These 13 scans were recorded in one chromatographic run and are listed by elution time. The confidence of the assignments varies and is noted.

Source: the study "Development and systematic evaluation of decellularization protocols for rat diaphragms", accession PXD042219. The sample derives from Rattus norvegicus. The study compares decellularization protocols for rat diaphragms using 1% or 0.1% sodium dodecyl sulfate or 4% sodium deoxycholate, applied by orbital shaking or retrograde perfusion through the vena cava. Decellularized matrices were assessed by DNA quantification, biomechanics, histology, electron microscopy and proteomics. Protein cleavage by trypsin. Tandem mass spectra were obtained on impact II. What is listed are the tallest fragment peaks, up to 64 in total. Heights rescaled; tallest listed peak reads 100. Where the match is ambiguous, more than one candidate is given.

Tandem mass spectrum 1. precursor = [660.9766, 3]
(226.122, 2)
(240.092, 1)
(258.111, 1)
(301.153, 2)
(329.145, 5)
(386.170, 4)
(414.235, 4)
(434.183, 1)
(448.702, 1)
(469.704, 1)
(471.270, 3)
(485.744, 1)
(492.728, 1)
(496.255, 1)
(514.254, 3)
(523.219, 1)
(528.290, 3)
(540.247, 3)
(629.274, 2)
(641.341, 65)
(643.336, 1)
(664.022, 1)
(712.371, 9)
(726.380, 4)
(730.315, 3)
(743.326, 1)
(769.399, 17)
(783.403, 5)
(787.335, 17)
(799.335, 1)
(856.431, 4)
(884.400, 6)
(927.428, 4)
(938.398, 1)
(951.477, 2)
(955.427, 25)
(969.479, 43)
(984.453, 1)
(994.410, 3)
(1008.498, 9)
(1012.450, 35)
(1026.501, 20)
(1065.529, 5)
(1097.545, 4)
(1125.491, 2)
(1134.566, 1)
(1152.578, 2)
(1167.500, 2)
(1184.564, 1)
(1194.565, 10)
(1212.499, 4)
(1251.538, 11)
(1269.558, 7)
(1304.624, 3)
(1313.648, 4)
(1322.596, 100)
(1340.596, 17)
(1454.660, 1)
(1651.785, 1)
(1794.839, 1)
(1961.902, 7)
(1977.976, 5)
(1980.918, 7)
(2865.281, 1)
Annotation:
| m/z | ion |
|---|---|
| 471.270 | y5 |
| 528.290 | y6 |
| 641.341 | y7 |
| 712.371 | y8 |
| 769.399 | y9 |
| 856.431 | y10 |
| 969.479 | y11 |
| 1026.501 | y12 |
| 1097.545 | y13 |
| 629.274 | b6 |
| 730.315 | b7 |
| 787.335 | b8 |
| 884.400 | b9 |
| 955.427 | b10 |
| 1012.450 | b11 |
| 1125.491 | b12 |
| 1269.558 | b14 |
| 1340.596 | b15 |
| 951.477 | y11-18 |
| 1008.498 | y12-18 |
| 434.183 | b9-17(2+) |
| 938.398 | b10-17 |
| 469.704 | b10-17(2+) |
| 1251.538 | b14-18 |
| 1322.596 | b15-18 |
| 927.428 | a10 |
| 984.453 | a11 |
| 1980.918 | p |
| 226.122 | internal GPA |
| 258.111 | internal GP(+15.99)S |
| 329.145 | internal AGP(+15.99)S |
Call: NGDRGETGPAGP(+15.99)SGAP(+15.99)GPAGAR, probability 0.90
Mass error: +1.7 ppm
Cleavages seen: 12 of 21

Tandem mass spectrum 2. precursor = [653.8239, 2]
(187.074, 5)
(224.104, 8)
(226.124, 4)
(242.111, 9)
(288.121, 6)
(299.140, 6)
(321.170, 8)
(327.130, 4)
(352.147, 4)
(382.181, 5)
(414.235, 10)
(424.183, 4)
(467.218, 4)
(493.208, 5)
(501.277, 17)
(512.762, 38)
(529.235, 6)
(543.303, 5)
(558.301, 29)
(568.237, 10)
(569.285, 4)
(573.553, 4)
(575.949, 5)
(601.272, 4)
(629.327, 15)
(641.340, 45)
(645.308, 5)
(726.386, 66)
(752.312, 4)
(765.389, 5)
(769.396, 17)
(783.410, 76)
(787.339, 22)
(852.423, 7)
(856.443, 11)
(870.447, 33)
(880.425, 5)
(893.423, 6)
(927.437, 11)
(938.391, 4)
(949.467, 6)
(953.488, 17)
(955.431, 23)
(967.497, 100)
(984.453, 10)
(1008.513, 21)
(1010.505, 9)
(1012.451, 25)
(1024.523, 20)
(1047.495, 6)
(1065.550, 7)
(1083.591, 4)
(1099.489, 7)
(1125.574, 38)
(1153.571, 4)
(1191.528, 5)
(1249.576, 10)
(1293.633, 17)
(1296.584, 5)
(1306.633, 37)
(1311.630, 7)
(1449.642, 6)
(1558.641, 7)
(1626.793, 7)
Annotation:
| m/z | ion |
|---|---|
| 414.235 | y4 |
| 629.327 | y7 |
| 726.386 | y8 |
| 783.410 | y9 |
| 1008.513 | y11 |
| 1065.550 | y12 |
| 242.111 | b3 |
| 299.140 | b4 |
| 893.423 | b11 |
| 765.389 | y9-18 |
| 224.104 | b3-18 |
| 645.308 | p-17(2+) |
Call: GPSGPQGPSGAP(+15.99)GPK, probability 0.55; or GPSGPQGPSGAPGP(+15.99)K, probability 0.15
Too few site-determining ions to place the modification firmly.

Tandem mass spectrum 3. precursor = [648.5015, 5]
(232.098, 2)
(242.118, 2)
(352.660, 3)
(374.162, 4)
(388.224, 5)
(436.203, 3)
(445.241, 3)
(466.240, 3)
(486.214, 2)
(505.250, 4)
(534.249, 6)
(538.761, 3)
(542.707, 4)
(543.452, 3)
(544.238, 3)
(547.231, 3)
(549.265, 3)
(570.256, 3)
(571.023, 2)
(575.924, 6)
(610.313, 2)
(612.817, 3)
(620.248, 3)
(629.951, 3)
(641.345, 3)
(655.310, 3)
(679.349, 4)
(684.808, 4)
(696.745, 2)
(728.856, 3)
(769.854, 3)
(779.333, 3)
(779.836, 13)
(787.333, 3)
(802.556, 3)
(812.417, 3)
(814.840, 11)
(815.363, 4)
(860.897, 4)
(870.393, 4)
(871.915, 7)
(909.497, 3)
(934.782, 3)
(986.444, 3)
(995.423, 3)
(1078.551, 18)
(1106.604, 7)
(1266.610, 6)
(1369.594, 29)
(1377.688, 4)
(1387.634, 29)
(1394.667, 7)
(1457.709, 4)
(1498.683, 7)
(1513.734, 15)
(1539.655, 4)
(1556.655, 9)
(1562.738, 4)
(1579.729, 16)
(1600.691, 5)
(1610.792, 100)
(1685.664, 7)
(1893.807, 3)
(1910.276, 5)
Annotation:
| m/z | ion |
|---|---|
| 388.224 | y4 |
| 445.241 | y5 |
| 1078.551 | y12 |
| 728.856 | y16(2+) |
| 1513.734 | y17 |
| 505.250 | y17(3+) |
| 1610.792 | y18 |
| 787.333 | b9 |
| 779.333 | b17(2+) |
| 814.840 | b18(2+) |
| 575.924 | b19(3+) |
| 1369.594 | b15-18 |
| 1539.655 | b17-18 |
Call: DGSP(+15.99)GGKGDRGENGSP(+15.99)GAPGAP(+15.99)GHP(+15.99)GPP(+15.99)GPVGPSGK, probability 0.30

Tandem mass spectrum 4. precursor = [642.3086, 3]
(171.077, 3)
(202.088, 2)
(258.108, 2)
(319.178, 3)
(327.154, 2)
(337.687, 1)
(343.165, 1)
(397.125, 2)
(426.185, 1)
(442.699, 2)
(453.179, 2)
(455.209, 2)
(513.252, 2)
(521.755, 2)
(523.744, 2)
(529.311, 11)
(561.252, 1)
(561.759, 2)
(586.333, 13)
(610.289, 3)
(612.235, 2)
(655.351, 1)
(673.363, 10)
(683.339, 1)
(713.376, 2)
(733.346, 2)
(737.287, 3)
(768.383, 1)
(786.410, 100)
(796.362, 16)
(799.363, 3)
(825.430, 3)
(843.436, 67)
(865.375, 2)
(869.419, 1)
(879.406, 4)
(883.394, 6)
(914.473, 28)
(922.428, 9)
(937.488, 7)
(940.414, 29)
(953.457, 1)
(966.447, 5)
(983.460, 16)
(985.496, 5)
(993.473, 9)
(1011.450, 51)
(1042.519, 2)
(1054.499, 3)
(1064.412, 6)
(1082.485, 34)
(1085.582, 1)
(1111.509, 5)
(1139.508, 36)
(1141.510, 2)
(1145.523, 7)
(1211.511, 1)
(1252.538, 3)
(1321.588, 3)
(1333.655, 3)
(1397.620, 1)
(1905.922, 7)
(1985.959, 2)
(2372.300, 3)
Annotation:
| m/z | ion |
|---|---|
| 319.178 | y3 |
| 529.311 | y5 |
| 586.333 | y6 |
| 673.363 | y7 |
| 786.410 | y8 |
| 843.436 | y9 |
| 914.473 | y10 |
| 985.496 | y11 |
| 1042.519 | y12 |
| 610.289 | b6 |
| 796.362 | b8 |
| 883.394 | b9 |
| 940.414 | b10 |
| 1011.450 | b11 |
| 1082.485 | b12 |
| 1139.508 | b13 |
| 1252.538 | b14 |
| 655.351 | y7-18 |
| 825.430 | y9-18 |
| 513.252 | y12-17(2+) |
| 865.375 | b9-18 |
| 561.252 | b13-18(2+) |
| 1321.588 | b15-18 |
| 983.460 | a11 |
| 1054.499 | a12 |
| 1111.509 | a13 |
| 171.077 | internal P(+15.99)G |
| 258.108 | internal GP(+15.99)S |
Call: GERGPP(+15.99)GESGAAGP(+15.99)SGPIGSR, probability 0.50; or GERGP(+15.99)PGESGAAGP(+15.99)SGPIGSR, probability 0.10
Too few site-determining ions to place the modification firmly.

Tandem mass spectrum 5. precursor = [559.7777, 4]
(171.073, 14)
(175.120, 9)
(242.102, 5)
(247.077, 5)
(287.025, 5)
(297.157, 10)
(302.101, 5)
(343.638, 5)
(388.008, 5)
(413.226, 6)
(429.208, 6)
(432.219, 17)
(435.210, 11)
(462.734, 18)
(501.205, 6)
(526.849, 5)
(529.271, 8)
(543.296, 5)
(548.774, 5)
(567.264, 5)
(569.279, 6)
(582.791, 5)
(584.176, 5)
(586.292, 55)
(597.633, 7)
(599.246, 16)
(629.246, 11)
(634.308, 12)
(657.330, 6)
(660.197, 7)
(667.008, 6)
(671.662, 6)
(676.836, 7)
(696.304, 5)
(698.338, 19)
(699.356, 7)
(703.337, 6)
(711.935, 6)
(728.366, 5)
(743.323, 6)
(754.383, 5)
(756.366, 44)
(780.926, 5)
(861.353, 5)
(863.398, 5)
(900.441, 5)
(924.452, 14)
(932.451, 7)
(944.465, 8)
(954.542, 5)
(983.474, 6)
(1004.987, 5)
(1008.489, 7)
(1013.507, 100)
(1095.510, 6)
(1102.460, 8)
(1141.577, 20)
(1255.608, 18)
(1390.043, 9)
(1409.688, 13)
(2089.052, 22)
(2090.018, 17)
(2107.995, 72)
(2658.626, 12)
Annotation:
| m/z | ion |
|---|---|
| 175.120 | y1 |
| 432.219 | y4 |
| 529.271 | y5 |
| 586.292 | y6 |
| 900.441 | y9 |
| 1013.507 | y10 |
| 1141.577 | y12 |
| 1255.608 | y13 |
| 676.836 | y14(2+) |
| 1409.688 | y15 |
| 597.633 | y19(3+) |
| 2107.995 | y22 |
| 703.337 | y22(3+) |
| 756.366 | b8 |
| 569.279 | y6-17 |
| 2090.018 | y22-18 |
Call: GAP(+15.99)GFRGPAGPNGAP(+15.99)GEKGPAGER, probability 0.65; or GAPGFRGP(+15.99)AGPNGAP(+15.99)GEKGPAGER, probability 0.05
Too few site-determining ions to place the modification firmly.

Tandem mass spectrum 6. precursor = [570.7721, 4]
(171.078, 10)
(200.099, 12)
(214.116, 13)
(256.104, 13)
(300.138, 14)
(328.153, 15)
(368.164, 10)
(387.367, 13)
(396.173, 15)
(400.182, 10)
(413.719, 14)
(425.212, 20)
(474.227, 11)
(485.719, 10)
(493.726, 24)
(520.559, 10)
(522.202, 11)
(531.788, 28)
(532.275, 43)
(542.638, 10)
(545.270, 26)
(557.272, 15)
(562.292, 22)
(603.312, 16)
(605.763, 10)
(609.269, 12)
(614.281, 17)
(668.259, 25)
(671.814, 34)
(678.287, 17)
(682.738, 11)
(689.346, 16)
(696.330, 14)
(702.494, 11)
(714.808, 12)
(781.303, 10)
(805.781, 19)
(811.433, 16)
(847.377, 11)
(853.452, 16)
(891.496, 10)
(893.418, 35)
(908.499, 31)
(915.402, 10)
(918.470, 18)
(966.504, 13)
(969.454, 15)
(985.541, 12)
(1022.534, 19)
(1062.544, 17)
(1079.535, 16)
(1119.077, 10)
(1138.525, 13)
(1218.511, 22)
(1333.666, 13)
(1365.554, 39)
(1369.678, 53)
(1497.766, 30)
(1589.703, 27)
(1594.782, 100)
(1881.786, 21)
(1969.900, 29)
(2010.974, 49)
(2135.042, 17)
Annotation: none
Call: no peptide assigned

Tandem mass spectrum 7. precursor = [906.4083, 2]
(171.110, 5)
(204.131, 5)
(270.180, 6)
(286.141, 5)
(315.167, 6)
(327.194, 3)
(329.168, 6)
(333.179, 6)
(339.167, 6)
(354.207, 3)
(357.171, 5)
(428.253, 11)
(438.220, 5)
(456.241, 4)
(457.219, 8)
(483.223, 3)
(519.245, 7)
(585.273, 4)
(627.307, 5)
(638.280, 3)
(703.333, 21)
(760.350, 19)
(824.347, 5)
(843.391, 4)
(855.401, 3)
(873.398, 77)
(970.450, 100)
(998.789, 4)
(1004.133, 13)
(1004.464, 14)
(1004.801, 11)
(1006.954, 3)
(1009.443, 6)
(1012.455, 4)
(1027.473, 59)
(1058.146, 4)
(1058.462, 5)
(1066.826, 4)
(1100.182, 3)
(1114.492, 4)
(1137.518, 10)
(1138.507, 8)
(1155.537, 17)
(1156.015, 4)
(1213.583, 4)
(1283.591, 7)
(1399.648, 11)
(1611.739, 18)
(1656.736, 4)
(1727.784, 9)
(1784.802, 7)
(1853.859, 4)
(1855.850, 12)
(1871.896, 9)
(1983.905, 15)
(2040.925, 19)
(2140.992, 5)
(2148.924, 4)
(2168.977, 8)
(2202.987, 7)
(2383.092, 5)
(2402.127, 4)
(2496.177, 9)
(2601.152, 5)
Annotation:
| m/z | ion |
|---|---|
| 204.131 | y2 |
| 333.179 | y3 |
| 519.245 | y5 |
| 703.333 | y7 |
| 760.350 | y8 |
| 873.398 | y9 |
| 1283.591 | y14 |
| 315.167 | y3-18 |
| 855.401 | y9-18 |
| 339.167 | internal P(+15.99)AGP |
Call: GETGP(+15.99)AGPQGAP(+15.99)GP(+15.99)AGEEGK, probability 0.35

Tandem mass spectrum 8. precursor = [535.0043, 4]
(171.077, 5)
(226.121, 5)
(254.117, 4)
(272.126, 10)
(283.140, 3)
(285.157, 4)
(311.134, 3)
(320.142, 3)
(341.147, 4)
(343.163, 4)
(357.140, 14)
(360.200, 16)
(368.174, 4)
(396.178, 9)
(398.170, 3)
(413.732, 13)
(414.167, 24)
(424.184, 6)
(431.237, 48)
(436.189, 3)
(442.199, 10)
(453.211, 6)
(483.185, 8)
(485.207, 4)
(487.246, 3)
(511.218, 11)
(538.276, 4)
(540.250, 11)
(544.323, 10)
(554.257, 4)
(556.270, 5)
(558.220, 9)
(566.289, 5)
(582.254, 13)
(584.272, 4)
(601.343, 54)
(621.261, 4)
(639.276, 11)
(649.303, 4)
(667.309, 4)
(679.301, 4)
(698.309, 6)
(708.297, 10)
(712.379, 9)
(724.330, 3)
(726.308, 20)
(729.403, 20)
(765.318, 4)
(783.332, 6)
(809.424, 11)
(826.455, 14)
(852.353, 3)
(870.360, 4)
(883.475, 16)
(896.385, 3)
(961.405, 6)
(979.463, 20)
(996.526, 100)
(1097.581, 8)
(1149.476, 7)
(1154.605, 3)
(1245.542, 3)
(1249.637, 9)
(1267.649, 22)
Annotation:
| m/z | ion |
|---|---|
| 360.200 | y3 |
| 431.237 | y4 |
| 544.323 | y5 |
| 601.343 | y6 |
| 729.403 | y7 |
| 826.455 | y8 |
| 413.732 | y8(2+) |
| 883.475 | y9 |
| 996.526 | y10 |
| 1097.581 | y11 |
| 1154.605 | y12 |
| 1267.649 | y13 |
| 558.220 | b7 |
| 726.308 | b9 |
| 783.332 | b10 |
| 870.360 | b11 |
| 712.379 | y7-17 |
| 809.424 | y8-17 |
| 1249.637 | y13-18 |
| 483.185 | b6-18 |
| 708.297 | b9-18 |
| 765.318 | b10-18 |
| 852.353 | b11-18 |
| 698.309 | a9 |
| 171.077 | internal P(+15.99)G |
| 226.121 | internal PQ |
| 254.117 | internal P(+15.99)GT-18 |
| 272.126 | internal P(+15.99)GT |
| 283.140 | internal GPQ |
| 341.147 | internal ADGP |
| 357.140 | internal P(+15.99)GAD |
| 414.167 | internal P(+15.99)GADG |
| 453.211 | internal P(+15.99)GPQG |
| 511.218 | internal P(+15.99)GADGP |
Call: GSP(+15.99)GADGPAGSP(+15.99)GTP(+15.99)GPQGIAGQR, probability 0.65

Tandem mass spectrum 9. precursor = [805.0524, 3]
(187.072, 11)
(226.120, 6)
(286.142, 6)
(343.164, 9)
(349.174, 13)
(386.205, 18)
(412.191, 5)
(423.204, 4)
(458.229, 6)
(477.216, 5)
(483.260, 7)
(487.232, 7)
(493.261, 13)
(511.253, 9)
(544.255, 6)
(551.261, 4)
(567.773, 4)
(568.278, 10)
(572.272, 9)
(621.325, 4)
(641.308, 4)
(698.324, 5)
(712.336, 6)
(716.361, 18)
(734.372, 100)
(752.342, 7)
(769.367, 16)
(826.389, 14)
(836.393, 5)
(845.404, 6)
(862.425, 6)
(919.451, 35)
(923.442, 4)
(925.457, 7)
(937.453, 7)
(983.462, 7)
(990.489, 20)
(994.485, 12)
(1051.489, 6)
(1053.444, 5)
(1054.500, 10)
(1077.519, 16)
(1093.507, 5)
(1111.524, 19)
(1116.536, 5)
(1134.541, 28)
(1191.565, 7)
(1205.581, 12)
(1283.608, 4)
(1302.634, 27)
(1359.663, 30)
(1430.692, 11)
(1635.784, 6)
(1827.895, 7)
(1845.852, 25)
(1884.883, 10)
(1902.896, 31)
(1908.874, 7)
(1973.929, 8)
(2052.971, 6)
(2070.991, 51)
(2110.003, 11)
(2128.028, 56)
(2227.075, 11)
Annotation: none
Call: unknown

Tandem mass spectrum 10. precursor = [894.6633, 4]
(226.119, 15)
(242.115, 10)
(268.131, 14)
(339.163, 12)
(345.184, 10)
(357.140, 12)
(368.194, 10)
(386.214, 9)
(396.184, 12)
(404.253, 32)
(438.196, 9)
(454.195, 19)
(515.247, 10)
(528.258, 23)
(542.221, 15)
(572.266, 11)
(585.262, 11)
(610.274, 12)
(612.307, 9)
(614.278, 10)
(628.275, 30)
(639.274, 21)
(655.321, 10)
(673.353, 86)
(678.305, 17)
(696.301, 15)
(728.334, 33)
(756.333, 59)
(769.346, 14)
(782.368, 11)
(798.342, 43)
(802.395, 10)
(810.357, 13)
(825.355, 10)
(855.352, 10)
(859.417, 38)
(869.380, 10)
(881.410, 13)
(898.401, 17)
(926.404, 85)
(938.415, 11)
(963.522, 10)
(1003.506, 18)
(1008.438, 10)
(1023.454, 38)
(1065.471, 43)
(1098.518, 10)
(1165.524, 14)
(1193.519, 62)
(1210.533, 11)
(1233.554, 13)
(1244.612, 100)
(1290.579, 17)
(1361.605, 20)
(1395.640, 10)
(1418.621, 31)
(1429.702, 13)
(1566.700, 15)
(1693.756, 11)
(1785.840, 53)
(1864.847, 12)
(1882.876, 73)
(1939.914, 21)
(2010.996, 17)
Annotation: none
Call: unidentified

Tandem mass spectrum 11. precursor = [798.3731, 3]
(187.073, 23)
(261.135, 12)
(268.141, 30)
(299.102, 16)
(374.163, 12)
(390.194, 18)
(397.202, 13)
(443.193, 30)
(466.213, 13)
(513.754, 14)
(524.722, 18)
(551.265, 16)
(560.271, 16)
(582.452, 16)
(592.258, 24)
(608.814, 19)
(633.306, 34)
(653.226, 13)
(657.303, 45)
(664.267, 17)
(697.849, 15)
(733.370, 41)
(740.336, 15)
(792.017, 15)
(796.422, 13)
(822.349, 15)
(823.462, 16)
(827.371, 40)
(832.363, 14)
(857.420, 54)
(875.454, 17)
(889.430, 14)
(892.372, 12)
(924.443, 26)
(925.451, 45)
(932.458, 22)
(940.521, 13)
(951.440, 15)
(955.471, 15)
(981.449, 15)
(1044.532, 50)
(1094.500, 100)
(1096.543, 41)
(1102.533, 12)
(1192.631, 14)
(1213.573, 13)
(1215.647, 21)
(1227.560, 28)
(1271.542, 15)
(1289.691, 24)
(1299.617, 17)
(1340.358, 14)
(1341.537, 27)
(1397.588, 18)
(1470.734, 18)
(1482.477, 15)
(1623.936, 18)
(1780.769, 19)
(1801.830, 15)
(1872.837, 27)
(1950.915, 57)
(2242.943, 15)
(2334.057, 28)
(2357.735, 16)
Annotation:
| m/z | ion |
|---|---|
| 390.194 | y4 |
| 560.271 | y6 |
| 924.443 | y10 |
| 981.449 | y11 |
| 1094.500 | y12 |
| 1950.915 | y21 |
| 187.073 | b2 |
| 443.193 | b5 |
| 1299.617 | b14 |
Call: GEQGAP(+15.99)GPSGFQGLP(+15.99)GPP(+15.99)GPP(+15.99)GEGGK, probability 0.30

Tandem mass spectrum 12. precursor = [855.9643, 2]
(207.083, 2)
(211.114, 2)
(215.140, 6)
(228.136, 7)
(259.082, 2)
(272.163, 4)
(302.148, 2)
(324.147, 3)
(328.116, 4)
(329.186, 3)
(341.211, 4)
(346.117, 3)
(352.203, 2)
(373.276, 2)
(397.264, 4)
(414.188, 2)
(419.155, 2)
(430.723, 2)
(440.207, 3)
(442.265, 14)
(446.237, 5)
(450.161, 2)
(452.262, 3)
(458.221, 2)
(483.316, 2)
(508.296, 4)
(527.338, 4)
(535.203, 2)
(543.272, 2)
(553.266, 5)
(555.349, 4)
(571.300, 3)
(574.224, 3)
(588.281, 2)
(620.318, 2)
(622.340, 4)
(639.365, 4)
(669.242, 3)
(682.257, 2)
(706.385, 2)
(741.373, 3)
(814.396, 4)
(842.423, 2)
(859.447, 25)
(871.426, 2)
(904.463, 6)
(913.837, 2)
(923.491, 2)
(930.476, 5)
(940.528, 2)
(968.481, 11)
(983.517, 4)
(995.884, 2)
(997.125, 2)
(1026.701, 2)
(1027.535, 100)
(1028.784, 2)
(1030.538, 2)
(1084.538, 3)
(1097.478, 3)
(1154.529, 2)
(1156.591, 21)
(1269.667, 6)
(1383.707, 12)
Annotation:
| m/z | ion |
|---|---|
| 859.447 | y8 |
| 930.476 | y9 |
| 1027.535 | y10 |
| 1156.591 | y11 |
| 1269.667 | y12 |
| 1383.707 | y13 |
| 215.140 | b2 |
| 442.265 | b4 |
| 555.349 | b5 |
| 842.423 | y8-17 |
| 228.136 | internal LN |
| 588.281 | internal PGFTAN |
Call: TLLNLEPAPGFTANPR, probability 0.90
Mass error: +2.3 ppm
Cleavages seen: 7 of 15
Peptide ends: one end was not made by the enzyme

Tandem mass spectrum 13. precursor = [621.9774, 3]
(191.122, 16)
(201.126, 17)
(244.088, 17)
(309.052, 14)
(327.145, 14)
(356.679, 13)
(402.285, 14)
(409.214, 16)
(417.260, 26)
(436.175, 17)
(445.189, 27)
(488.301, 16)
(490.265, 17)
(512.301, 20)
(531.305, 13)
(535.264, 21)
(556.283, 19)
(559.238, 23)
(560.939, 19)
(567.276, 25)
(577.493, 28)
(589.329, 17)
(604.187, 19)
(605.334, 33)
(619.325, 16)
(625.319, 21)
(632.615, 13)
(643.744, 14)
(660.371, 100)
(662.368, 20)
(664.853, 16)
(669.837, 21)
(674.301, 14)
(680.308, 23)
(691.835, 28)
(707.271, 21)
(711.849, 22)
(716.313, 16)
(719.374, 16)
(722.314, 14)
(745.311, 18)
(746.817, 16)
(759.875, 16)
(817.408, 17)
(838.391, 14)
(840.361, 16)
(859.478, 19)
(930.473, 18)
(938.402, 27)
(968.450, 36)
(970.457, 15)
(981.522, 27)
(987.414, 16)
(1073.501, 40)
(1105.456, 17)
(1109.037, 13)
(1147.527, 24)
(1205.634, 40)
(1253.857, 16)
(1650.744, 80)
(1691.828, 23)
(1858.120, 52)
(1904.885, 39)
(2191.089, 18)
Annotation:
| m/z | ion |
|---|---|
| 490.265 | y4 |
| 589.329 | y5 |
| 660.371 | y6 |
| 201.126 | b2 |
| 445.189 | b4 |
| 559.238 | b5 |
| 840.361 | b8-18 |
| 968.450 | b9-18 |
Call: SIDENIGEQFAAVSIDR, probability 0.75